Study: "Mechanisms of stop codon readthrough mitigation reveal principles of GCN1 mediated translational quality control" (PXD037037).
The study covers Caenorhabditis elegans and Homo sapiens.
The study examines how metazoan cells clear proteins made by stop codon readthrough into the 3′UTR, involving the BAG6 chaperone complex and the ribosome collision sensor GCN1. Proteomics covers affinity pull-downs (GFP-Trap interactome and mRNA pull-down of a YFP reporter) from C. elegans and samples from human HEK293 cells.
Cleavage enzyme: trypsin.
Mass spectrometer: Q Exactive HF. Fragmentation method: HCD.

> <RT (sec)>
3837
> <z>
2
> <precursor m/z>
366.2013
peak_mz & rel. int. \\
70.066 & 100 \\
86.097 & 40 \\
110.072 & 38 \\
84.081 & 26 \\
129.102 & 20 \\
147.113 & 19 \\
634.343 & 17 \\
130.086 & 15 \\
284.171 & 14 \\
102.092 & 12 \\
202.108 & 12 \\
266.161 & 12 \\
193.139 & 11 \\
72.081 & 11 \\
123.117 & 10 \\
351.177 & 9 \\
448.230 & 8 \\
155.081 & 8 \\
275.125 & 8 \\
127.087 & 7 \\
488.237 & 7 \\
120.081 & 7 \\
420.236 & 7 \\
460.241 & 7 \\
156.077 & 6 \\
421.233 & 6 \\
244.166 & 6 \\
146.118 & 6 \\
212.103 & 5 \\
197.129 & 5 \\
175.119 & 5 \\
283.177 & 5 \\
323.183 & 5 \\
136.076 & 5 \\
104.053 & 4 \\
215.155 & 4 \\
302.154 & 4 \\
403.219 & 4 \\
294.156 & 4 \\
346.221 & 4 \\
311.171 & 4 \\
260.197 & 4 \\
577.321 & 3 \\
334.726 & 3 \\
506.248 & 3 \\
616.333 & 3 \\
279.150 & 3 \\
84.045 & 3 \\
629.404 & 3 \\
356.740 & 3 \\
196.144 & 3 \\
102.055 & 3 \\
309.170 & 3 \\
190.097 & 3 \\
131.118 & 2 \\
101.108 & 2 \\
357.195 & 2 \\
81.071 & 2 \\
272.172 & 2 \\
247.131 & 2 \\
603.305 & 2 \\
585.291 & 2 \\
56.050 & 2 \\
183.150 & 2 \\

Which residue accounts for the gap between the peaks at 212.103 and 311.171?
Between the peaks lies a gap of 99.068, matching valine (V), for which the residue mass is 99.068.

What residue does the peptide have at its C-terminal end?
Residue: lysine (K).

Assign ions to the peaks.
147.11 y1
284.17 y2
421.23 y3
577.32 y5
634.34 y6
155.08 b2
212.10 b3
311.17 b4
448.23 b5
585.29 b6
129.10 y1-18
130.09 y1-17
266.16 y2-18
403.22 y3-18
127.09 a2
283.18 a4
420.24 a5
357.20 precursor-18^2
247.13 internal HH-28
275.13 internal HH
294.16 internal GVH
351.18 internal GGVH
70.07 imm(P)
72.08 imm(V)
84.08 imm(K-17)
101.11 imm(K)
110.07 imm(H)

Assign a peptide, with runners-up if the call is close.
PGGVHHK
Confidence: very high, 99%

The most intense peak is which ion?
The peak at m/z 70.066 is assigned to imm(P), which represents the immonium ion of proline.

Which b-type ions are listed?
b2, b3, b4, b5 and b6.

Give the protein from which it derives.
NADH dehydrogenase [ubiquinone] 1 alpha subcomplex subunit 7 (ndua-7, O02267, Caenorhabditis elegans), residues 73 to 79.

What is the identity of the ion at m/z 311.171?
That's b4 at m/z 311.171, in other words the first 4 residues (PGGV), charge 1+.